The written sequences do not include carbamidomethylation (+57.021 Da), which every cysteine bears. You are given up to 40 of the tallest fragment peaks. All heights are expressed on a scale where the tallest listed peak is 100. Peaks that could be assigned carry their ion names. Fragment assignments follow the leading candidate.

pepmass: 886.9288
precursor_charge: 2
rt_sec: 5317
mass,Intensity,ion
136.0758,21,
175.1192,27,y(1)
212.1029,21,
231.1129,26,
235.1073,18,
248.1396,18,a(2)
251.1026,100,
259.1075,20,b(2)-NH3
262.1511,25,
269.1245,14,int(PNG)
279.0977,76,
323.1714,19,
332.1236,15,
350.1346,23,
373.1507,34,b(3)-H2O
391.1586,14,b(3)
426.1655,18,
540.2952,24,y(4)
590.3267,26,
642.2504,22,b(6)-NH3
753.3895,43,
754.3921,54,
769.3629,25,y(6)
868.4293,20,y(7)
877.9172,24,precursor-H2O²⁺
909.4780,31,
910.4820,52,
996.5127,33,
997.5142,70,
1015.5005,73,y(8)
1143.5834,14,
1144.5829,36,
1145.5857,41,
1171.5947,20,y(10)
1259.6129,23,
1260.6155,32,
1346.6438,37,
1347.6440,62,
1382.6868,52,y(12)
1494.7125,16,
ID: QFDPNGVFVNDFFAR
Reliability: 0.90
Mods: none; Elemental formula: C83H113N21O23; Monoisotopic mass: 1771.8318 Da; Precursor error: +6.3 ppm; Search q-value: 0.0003; Protein's organism: Ectocarpus siliculosus; Residues whose order the peaks leave open: Q1-D3, P4-N5, G6-V7, N10-D11, F12-A14

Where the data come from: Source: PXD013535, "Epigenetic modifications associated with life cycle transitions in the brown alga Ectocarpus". The origin of the sample is Ectocarpus siliculosus. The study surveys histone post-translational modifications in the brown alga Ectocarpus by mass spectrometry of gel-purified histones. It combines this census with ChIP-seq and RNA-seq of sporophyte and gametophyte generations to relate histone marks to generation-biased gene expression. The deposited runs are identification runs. The sample: strain: Ec32; material: histones from isolated nuclei; extract: acid-extracted histones, SDS-PAGE gel band, protease digest. Proteolytic enzyme: trypsin. Mass spectrometer Q Exactive HF-X, fragmentation HCD.